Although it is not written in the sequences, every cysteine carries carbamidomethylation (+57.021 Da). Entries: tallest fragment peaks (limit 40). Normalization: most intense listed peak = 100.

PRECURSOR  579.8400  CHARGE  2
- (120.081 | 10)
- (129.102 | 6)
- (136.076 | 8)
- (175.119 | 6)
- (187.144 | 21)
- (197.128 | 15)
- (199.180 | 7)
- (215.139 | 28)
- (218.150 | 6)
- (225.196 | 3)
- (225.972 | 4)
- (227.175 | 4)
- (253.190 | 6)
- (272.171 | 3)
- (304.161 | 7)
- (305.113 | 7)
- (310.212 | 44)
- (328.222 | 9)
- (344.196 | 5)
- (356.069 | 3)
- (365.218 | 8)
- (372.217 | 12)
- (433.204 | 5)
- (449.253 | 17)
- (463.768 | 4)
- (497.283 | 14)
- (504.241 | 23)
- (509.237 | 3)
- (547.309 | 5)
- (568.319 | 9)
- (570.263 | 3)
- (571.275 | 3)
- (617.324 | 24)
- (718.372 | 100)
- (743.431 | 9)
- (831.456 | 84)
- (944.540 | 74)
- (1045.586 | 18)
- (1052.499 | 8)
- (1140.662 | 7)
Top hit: LTLLTLAEER
Probability: 99%
Modified residues: none; Theoretical neutral mass: 1157.6656 Da; Share of listed intensity explained: 75%; Cleavages seen: 9 of 9; Source protein: Protein THEMIS (THEMIS, Q8N1K5); Residues: 568-577; Taxon: Homo sapiens
Peaks accounted for:
- (120.081 | 10) n/a
- (129.102 | 6) n/a
- (136.076 | 8) n/a
- (175.119 | 6) y1
- (187.144 | 21) a2
- (197.128 | 15) b2-H2O
- (199.180 | 7) int. LL-CO
- (215.139 | 28) b2
- (218.150 | 6) n/a
- (225.196 | 3) n/a
- (225.972 | 4) n/a
- (227.175 | 4) int. LL
- (253.190 | 6) n/a
- (272.171 | 3) n/a
- (304.161 | 7) y2
- (305.113 | 7) n/a
- (310.212 | 44) b3-H2O
- (328.222 | 9) b3
- (344.196 | 5) n/a
- (356.069 | 3) n/a
- (365.218 | 8) n/a
- (372.217 | 12) n/a
- (433.204 | 5) y3
- (449.253 | 17) n/a
- (463.768 | 4) y8-H2O^2
- (497.283 | 14) n/a
- (504.241 | 23) y4
- (509.237 | 3) n/a
- (547.309 | 5) n/a
- (568.319 | 9) n/a
- (570.263 | 3) n/a
- (571.275 | 3) n/a
- (617.324 | 24) y5
- (718.372 | 100) y6
- (743.431 | 9) n/a
- (831.456 | 84) y7
- (944.540 | 74) y8
- (1045.586 | 18) y9
- (1052.499 | 8) n/a
- (1140.662 | 7) n/a

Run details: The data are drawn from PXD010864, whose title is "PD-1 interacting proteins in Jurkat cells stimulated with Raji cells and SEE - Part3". Organism(s): Homo sapiens. Sample conditions: strain: Jurkat T cells with Raji B cells; material: cell lysate; extract: Strep-Tactin affinity purification of PD-1 complexes. Proteolysis was carried out with trypsin. The mass spectrometer used for acquisition was Orbitrap Fusion Lumos. Processing: isotope clusters collapsed and converted to charge 1; other peaks left as measured.